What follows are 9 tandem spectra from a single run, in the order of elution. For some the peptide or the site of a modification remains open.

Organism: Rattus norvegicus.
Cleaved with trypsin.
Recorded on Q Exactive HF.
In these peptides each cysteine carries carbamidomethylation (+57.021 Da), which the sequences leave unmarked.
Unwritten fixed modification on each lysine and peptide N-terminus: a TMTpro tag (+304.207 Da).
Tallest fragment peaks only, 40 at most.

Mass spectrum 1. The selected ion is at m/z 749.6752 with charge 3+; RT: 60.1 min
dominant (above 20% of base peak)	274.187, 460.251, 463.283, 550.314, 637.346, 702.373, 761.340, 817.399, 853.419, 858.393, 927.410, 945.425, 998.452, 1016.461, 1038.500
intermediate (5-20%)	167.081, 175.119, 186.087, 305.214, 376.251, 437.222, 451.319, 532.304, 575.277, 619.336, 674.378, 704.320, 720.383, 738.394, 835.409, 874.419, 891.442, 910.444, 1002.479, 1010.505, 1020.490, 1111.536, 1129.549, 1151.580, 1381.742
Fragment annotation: 175.12 -> y1 +R, 274.19 -> y2 +V, 460.25 -> y4 +GE, 575.28 -> y5 +N(+0.98), 704.32 -> y6 +E, 761.34 -> y7 +G, 858.39 -> y8 +P, 376.25 -> b1 +A, 463.28 -> b2 +S, 550.31 -> b3 +S, 637.35 -> b4 +S, 738.39 -> b5 +T, 853.42 -> b6 +D, 910.44 -> b7 +G, 1038.50 -> b8 +Q, 1151.58 -> b9 +L, 927.41 -> y9-H3PO4, 998.45 -> y10-H3PO4, 1111.54 -> y11-H3PO4, 532.30 -> b3-H2O, 619.34 -> b4-H2O, 720.38 -> b5-H2O, 835.41 -> b6-H2O, 1020.49 -> b8-H2O, 1010.51 -> a8, 186.09 -> internal-GQ, 305.21 -> intact tag
Suggested sequence: ASSSTDGQLAS(+79.97)PGEN(+0.98)GEVR [90%]
Monoisotopic mass: 2246.0025 Da
Mass error: +0.6 ppm
Intensity explained: 77%

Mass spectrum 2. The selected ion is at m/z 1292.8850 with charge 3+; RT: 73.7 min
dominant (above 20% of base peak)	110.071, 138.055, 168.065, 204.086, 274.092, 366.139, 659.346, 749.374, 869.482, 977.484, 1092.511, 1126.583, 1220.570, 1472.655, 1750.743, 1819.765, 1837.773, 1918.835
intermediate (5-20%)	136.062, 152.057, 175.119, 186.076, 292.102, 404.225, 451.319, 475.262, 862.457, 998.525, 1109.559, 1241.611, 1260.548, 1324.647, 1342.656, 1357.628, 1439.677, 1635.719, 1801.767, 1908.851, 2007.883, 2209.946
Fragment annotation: 175.12 -> y1 +R, 404.23 -> y4 +GAT, 475.26 -> y5 +A, 659.35 -> y7 +PS, 869.48 -> y9 +PL, 998.53 -> y10 +E, 1126.58 -> y11 +Q, 1241.61 -> y12 +D, 749.37 -> b4, 862.46 -> b5 +L, 977.48 -> b6 +D, 1092.51 -> b7 +D, 1220.57 -> b8 +Q, 1357.63 -> b9 +H, 1472.66 -> b10 +D, 1635.72 -> b11 +Y, 1750.74 -> b12 +D, 1837.77 -> b13 +S, 2007.88 -> b15 +VA, 2209.95 -> b17 +SD, 1109.56 -> y11-NH3, 1324.65 -> y13-H3PO4, 1439.68 -> y14-H3PO4, 1819.77 -> b13-H2O, 1918.84 -> b14-H2O, 110.07 -> imm H
Suggested sequence: NQSDLDDQHDYDSVASDEDT(+79.97)DQEPLPSAGATR at M+1 [70%]; or NQSDLDDQHDYDSVAS(+79.97)DEDTDQEPLPSAGATR at M+1 [25%]

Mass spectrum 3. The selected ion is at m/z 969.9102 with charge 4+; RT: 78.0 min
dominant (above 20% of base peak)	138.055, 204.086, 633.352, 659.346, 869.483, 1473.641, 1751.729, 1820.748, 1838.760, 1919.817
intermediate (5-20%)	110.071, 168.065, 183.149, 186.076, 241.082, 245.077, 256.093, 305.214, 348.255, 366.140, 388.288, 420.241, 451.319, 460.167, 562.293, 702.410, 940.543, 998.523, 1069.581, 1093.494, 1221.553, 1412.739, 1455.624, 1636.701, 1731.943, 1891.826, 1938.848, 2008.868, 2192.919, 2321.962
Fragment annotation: 562.29 -> y6, 659.35 -> y7 +P, 869.48 -> y9 +PL, 998.52 -> y10 +E, 420.24 -> b1 +N(+0.98), 1455.62 -> b10-H3PO4, 1820.75 -> b13-H3PO4, 1919.82 -> b14-H3PO4, 2192.92 -> b17-H3PO4, 2321.96 -> b18-H3PO4, 245.08 -> internal-DE, 460.17 -> internal-DTDQ, 110.07 -> imm H, 305.21 -> intact tag
Suggested sequence: N(+0.98)QS(+79.97)DLDDQHDYDSVASDEDTDQEPLPSAGATR [90%]
Monoisotopic mass: 3875.6091 Da
Mass error: +0.7 ppm
Intensity explained: 49%

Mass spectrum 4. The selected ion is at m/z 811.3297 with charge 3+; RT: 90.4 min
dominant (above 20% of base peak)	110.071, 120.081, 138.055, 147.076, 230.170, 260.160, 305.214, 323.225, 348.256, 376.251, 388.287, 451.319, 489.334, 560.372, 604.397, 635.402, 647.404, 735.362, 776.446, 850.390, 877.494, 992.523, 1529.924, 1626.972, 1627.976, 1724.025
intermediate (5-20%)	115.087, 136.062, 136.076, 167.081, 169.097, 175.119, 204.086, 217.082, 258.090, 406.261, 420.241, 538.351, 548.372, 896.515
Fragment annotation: 147.08 -> y1 +Q, 260.16 -> y2 +I, 376.25 -> b1 +A, 489.33 -> b2 +L, 560.37 -> b3 +A, 647.40 -> b4 +S, 776.45 -> b5 +E, 877.49 -> b6 +T, 992.52 -> b7 +N(+0.98), 348.26 -> a1, 305.21 -> intact tag
Suggested sequence: ALASETN(+0.98)GT(+79.97)DS(+79.97)NGSNSSNIQ [70%]; or other [30%]

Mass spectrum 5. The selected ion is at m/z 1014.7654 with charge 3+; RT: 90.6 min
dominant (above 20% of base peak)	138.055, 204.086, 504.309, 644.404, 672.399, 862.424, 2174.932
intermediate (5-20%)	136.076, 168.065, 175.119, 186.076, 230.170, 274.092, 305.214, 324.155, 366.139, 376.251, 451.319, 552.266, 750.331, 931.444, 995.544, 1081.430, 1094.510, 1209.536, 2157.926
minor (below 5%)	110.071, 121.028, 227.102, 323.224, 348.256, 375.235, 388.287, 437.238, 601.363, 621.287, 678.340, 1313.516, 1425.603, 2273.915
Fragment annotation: 175.12 -> y1 +R, 375.24 -> y3 +TV, 678.34 -> y6 +SSE, 862.42 -> y8 +PS, 376.25 -> b1 +A, 504.31 -> b2 +Q, 601.36 -> b3 +P, 672.40 -> b4 +A, 995.54 -> b7 +PPE, 931.44 -> y9-H3PO4, 1094.51 -> y10-H3PO4, 1209.54 -> y11-H3PO4, 1425.60 -> y13-H3PO4, 348.26 -> a1, 644.40 -> a4, 227.10 -> internal-PE, 324.16 -> internal-PPE, 437.24 -> internal-PPEL, 552.27 -> internal-PPELN(+0.98), 136.08 -> imm Y, 305.21 -> intact tag
Suggested sequence: AQPAPPELN(+0.98)S(+79.97)ESEDYS(+79.97)PSSSETVR [75%]; or AQPAPPELNS(+79.97)ESEDYS(+79.97)PSSSETVR at M+1 [10%]

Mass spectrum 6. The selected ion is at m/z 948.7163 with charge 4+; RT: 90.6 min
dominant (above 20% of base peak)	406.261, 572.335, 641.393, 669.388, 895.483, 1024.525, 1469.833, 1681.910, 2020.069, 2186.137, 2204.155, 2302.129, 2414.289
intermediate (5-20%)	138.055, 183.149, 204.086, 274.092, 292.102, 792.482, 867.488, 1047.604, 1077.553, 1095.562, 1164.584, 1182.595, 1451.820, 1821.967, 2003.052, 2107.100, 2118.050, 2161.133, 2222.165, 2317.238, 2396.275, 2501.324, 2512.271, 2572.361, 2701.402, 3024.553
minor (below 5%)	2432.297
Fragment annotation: 792.48 -> y7, 1047.60 -> y10 +PAS, 1469.83 -> y14, 1681.91 -> y16 +PN(+0.98), 2222.17 -> y22, 2432.30 -> y24 +PL, 406.26 -> b1 +T, 1451.82 -> y14-H2O, 1821.97 -> y18-H2O, 2020.07 -> y20-H2O, 2107.10 -> y21-H2O, 2204.16 -> y22-H2O, 2317.24 -> y23-H2O, 2414.29 -> y24-H2O, 2501.32 -> y25-H3PO4, 2572.36 -> y26-H3PO4, 2701.40 -> y27-H3PO4, 3024.55 -> y30-H3PO4, 572.34 -> b3-H3PO4, 669.39 -> b4-H3PO4, 895.48 -> b6-H3PO4, 1024.53 -> b7-H3PO4, 1095.56 -> b8-H3PO4
Suggested sequence: TPS(+79.97)PPEEAS(+79.97)PLPSPTASPN(+0.98)HTLAPASPAPVRPR [90%]
Monoisotopic mass: 3790.8293 Da
Mass error: +1.8 ppm
Intensity explained: 69%

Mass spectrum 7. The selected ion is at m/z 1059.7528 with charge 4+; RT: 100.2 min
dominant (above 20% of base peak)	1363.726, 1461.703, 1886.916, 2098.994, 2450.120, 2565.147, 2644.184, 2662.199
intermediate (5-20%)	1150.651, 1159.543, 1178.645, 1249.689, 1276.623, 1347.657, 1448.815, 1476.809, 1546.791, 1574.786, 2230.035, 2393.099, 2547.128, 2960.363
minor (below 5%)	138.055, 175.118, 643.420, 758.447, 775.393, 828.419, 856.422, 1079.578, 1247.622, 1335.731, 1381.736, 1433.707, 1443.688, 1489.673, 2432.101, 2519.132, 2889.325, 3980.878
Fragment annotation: 175.12 -> y1 +R, 828.42 -> y8, 1489.67 -> y15, 1886.92 -> y18 +LQR, 2098.99 -> y20 +PD, 2230.04 -> y21 +M, 2393.10 -> y22 +Y, 2450.12 -> y23 +G, 2565.15 -> y24 +N(+0.98), 2662.20 -> y25 +P, 2889.33 -> y27 +NL, 2960.36 -> y28 +A, 856.42 -> b4, 1276.62 -> b8, 1347.66 -> b9 +A, 1461.70 -> b10 +N, 1574.79 -> b11 +L, 2432.10 -> y23-H2O, 2547.13 -> y24-H2O, 2644.18 -> y25-H2O, 643.42 -> b3-H3PO4, 758.45 -> b4-H3PO4, 1079.58 -> b7-H3PO4, 1159.54 -> b7-H2O, 1178.65 -> b8-H3PO4, 1249.69 -> b9-H3PO4, 1363.73 -> b10-H3PO4, 1443.69 -> b10-H2O, 1476.81 -> b11-H3PO4, 1433.71 -> a10, 1546.79 -> a11
Suggested sequence: RLS(+79.97)DSSFVANLPN(+0.98)GYMPDLQRPESSSSSPASPATER [85%]; or other [15%]
Monoisotopic mass: 4234.9803 Da
Mass error: +0.4 ppm
Intensity explained: 93%

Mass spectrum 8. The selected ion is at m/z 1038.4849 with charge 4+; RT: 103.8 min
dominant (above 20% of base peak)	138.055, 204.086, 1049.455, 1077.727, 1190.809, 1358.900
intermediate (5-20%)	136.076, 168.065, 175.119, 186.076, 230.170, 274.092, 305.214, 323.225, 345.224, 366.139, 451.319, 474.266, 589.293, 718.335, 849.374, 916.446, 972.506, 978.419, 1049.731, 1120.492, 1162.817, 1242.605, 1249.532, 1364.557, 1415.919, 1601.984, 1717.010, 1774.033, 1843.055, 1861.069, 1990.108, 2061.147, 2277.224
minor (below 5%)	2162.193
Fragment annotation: 175.12 -> y1 +R, 345.22 -> y3 +AV, 474.27 -> y4 +E, 589.29 -> y5 +D, 718.34 -> y6 +E, 849.37 -> y7 +M, 978.42 -> y8 +E, 1049.46 -> y9 +A, 1120.49 -> y10 +A, 1249.53 -> y11 +E, 1364.56 -> y12 +D, 1077.73 -> b5, 1190.81 -> b6 +L, 1358.90 -> b8 +PA, 1415.92 -> b9 +G, 1601.98 -> b11 +GE, 1717.01 -> b12 +N(+0.98), 1774.03 -> b13 +G, 1843.06 -> b14-H3PO4, 1049.73 -> a5, 1162.82 -> a6, 305.21 -> intact tag
Suggested sequence: KLGGLLPAGGEN(+0.98)GS(+79.97)EATDVSDEDEAAEMEDEAVR [90%]
Monoisotopic mass: 4149.9070 Da
Mass error: +0.8 ppm
Intensity explained: 63%

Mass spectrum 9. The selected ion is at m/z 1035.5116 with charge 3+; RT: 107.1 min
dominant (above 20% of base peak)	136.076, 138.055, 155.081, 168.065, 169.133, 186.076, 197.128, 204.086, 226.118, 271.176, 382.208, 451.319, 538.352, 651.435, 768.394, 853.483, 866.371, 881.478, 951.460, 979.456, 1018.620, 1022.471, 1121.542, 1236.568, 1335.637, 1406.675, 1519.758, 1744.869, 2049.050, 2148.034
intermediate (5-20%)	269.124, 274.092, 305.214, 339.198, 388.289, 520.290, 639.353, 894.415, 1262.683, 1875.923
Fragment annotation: 520.29 -> y4, 894.42 -> y7 +MQN(+0.98), 1022.47 -> y8 +Q, 1121.54 -> y9 +V, 1236.57 -> y10 +D, 1335.64 -> y11 +V, 1406.68 -> y12 +A, 1519.76 -> y13 +L, 1744.87 -> y16 +PGA, 866.37 -> b5, 979.46 -> b6 +I, 271.18 -> y2-NH3, 639.35 -> b4-H3PO4, 768.39 -> b5-H3PO4, 881.48 -> b6-H3PO4, 1262.68 -> b10-H3PO4, 951.46 -> a6, 155.08 -> internal-PG, 169.13 -> internal-PV-CO, 197.13 -> internal-PV, 226.12 -> internal-QP, 382.21 -> internal-PVGQ, 305.21 -> intact tag
Suggested sequence: GHS(+79.97)AEIPVGQPGALAVDVQMQN(+0.98)MTLR [80%]; or GHS(+79.97)AEIPVGQPGALAVDVQMQ(+0.98)NMTLR [10%]